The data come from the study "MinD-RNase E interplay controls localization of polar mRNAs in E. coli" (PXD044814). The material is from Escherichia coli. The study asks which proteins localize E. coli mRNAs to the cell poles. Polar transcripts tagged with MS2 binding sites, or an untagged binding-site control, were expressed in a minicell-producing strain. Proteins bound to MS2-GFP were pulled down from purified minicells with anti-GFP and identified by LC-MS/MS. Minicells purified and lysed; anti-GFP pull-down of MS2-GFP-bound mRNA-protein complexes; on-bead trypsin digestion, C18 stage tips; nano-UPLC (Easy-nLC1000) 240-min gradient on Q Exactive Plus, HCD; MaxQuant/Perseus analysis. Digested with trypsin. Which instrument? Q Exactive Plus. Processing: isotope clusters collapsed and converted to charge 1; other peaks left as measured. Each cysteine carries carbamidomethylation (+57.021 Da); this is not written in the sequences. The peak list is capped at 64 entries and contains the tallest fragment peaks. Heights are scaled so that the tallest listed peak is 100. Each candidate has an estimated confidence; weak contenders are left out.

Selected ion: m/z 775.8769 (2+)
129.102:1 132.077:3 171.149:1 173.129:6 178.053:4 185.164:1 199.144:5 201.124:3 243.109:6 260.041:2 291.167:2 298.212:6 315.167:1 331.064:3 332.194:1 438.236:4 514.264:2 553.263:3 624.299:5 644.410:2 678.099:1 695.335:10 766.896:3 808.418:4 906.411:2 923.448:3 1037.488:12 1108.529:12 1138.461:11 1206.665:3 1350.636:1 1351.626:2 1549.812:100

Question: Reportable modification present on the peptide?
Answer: None to report.

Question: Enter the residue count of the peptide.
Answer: Peptide length = 15 residues.

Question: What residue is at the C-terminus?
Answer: The residue is lysine (K).

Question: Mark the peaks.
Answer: {"y_1-H2O": 129.10, "a_2": 173.13, "b_2": 201.12, "y_3": 291.17, "b_3": 315.17, "y_4": 438.24, "b_5": 514.26, "y_5": 553.26, "y_6": 624.30, "y_7": 695.34, "y_8": 808.42, "y_9": 923.45, "y_10": 1037.49, "y_11": 1108.53, "y_13": 1350.64}

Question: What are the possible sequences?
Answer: SLNQANDIAADFGSK
Certainty: confident, 99%

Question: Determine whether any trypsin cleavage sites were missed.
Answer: No missed sites.

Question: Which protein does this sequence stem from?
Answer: Biopolymer transport protein ExbB (exbB, P0ABU8), residues 67 to 81.

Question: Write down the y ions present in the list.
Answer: y3, y4, y5, y6, y7, y8, y9, y10, y11 and y13.

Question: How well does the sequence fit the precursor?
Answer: The expected m/z is 775.8759, making the error +1.3 ppm.